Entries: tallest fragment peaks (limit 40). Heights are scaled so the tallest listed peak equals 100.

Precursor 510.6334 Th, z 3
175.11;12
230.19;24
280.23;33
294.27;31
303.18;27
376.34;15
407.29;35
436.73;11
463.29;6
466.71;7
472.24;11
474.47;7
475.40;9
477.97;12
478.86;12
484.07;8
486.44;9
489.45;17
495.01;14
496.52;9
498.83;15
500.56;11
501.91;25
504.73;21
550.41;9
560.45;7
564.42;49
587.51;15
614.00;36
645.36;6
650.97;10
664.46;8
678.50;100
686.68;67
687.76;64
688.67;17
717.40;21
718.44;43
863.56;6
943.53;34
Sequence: [+229.1629]-K[+229.1629]PEWQVER
ID confidence: 99%
Modifications: a TMT 6/10/11-plex tag on the N-terminus and a TMT 6/10/11-plex tag on K1
Calculated monoisotopic mass: 1528.8768 Da
Precursor error: +1.1 ppm
Measured neutral mass: 1528.878 Da
Order not shown by the fragments: P2-E3
Interpreted peaks:
678.50 b7++
564.42 b5++
614.00 b6++
407.29 b3++
943.53 y7+
294.27 b1++
504.73 precursor-H2O+++
717.40 y5+
587.51 b1+
175.11 y1+
500.56 b4++
472.24 y7++
463.29 y7-H2O++

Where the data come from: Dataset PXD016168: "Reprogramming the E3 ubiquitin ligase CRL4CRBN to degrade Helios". organism=Homo sapiens. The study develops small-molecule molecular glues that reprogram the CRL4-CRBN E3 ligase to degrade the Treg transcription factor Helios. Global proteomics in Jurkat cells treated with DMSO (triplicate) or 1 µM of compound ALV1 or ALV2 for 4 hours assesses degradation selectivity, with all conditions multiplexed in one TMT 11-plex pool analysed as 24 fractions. The proteins had been digested by trypsin. The spectra come from Orbitrap Fusion Lumos, and fragmentation was by CID. Fragment m/z values are accurate only to about 0.5.